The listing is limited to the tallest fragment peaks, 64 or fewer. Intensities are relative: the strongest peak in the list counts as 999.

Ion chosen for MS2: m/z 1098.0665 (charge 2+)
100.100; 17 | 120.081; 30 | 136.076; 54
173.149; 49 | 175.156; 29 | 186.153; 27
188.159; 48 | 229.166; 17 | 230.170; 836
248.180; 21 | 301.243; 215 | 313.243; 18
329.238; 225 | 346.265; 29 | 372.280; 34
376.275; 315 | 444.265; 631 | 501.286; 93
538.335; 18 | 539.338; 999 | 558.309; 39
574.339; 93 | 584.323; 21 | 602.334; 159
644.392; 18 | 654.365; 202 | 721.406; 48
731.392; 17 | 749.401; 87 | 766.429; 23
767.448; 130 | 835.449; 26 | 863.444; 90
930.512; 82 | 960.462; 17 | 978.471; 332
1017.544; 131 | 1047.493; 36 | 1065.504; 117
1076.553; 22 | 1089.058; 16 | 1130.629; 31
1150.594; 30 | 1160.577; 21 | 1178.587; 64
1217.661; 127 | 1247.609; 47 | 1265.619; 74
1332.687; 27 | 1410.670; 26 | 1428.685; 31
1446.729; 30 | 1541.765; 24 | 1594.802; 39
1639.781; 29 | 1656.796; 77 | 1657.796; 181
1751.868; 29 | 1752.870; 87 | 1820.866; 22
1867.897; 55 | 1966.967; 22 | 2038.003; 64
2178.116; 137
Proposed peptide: (+229.16)-VDGTFNDSLSYLDYK(+229.16) - 99%
Molecular formula: C94[13C]8H153N19[15N]2O32
Intensity explained: 84%
Cleavages seen: 14 of 14
Neutral mass: 2194.118 Da
Stretches of unproven order: none
Assigned peaks:
100.100; 17 (?) | 120.081; 30 (immonium F) | 136.076; 54 (immonium Y)
173.149; 49 (?) | 175.156; 29 (?) | 186.153; 27 (?)
188.159; 48 (?) | 229.166; 17 (?) | 230.170; 836 (cleaved tag)
248.180; 21 (?) | 301.243; 215 (a1+) | 313.243; 18 (?)
329.238; 225 (b1+) | 346.265; 29 (?) | 372.280; 34 (?)
376.275; 315 (y1+) | 444.265; 631 (b2+) | 501.286; 93 (b3+)
538.335; 18 (?) | 539.338; 999 (y2+) | 558.309; 39 (?)
574.339; 93 (a4+) | 584.323; 21 (b4-H2O+) | 602.334; 159 (b4+)
644.392; 18 (?) | 654.365; 202 (y3+) | 721.406; 48 (a5+)
731.392; 17 (b5-H2O+) | 749.401; 87 (b5+) | 766.429; 23 (?)
767.448; 130 (y4+) | 835.449; 26 (a6+) | 863.444; 90 (b6+)
930.512; 82 (y5+) | 960.462; 17 (b7-H2O+) | 978.471; 332 (b7+)
1017.544; 131 (y6+) | 1047.493; 36 (b8-H2O+) | 1065.504; 117 (b8+)
1076.553; 22 (?) | 1089.058; 16 (parent-H2O++) | 1130.629; 31 (y7+)
1150.594; 30 (a9+) | 1160.577; 21 (b9-H2O+) | 1178.587; 64 (b9+)
1217.661; 127 (y8+) | 1247.609; 47 (b10-H2O+) | 1265.619; 74 (b10+)
1332.687; 27 (y9+) | 1410.670; 26 (b11-H2O+) | 1428.685; 31 (b11+)
1446.729; 30 (y10+) | 1541.765; 24 (b12+) | 1594.802; 39 (?)
1639.781; 29 (?) | 1656.796; 77 (b13+) | 1657.796; 181 (?)
1751.868; 29 (y13+) | 1752.870; 87 (?) | 1820.866; 22 (?)
1867.897; 55 (?) | 1966.967; 22 (?) | 2038.003; 64 (?)
2178.116; 137 (?)

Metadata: Species: Staphylococcus aureus. Two-dimensional thermal proteome profiling (temperature and ticagrelor concentration) was used to find proteins whose stability or abundance changes when Staphylococcus aureus lysate or live cells are exposed to the antiplatelet drug ticagrelor. This was part of a study of drug combinations in Gram-positive bacteria, where ticagrelor synergised with cationic antibiotics. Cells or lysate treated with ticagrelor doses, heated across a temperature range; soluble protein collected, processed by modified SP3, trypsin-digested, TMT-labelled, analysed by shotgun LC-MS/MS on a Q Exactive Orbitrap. Sample details: tmt mix: ticagrelor doses and temperatures (2D thermal proteome profiling). Cleavage enzyme: trypsin. Data acquired on Q Exactive.